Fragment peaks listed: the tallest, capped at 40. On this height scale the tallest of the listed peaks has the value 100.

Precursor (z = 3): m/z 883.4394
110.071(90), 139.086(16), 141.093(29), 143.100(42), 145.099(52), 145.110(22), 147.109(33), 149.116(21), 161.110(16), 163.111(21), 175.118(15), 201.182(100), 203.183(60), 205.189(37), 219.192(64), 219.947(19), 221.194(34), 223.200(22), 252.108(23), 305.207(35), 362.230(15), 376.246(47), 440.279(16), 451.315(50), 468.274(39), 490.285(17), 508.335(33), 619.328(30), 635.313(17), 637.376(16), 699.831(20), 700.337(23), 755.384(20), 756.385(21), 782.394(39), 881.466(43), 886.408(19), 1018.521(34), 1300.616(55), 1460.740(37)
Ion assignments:
- 451.315: y1 +K(+304.21)
- 508.335: y2 +G
- 637.376: y3 +E
- 362.230: b1 +(+304.21)-G
- 490.285: b2 +Q
- 619.328: b3 +E
- 782.394: b4 +Y
- 881.466: b5 +V
- 1018.521: b6 +H
- 635.313: b8++ +HN
- 699.831: b9++ +E
- 110.071: imm H
- 700.337: b9++ 13C
Candidate: (+304.21)-GQEYVHHNEWGEQLEGK(+304.21) - probable
PTMs: an iTRAQ 8-plex tag on the N-terminus and an iTRAQ 8-plex tag on K17 | Error: -10.4 ppm | Explained intensity: 32% | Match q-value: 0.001 | Protein match: Acylamino-acid-releasing enzyme (C7M84_013419, A0A423SW39) | Residues: 193-209 | Taxon: Penaeus vannamei | Neutral mass: 2647.296 Da

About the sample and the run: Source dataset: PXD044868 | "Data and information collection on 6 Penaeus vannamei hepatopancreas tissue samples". The biological material was derived from Penaeus vannamei. Recorded for this sample: material: hepatopancreas; treatment: white spot syndrome virus infection; time: 12 h post infection. Proteins were cut into peptides with trypsin. Tandem mass spectra were obtained on Q Exactive HF.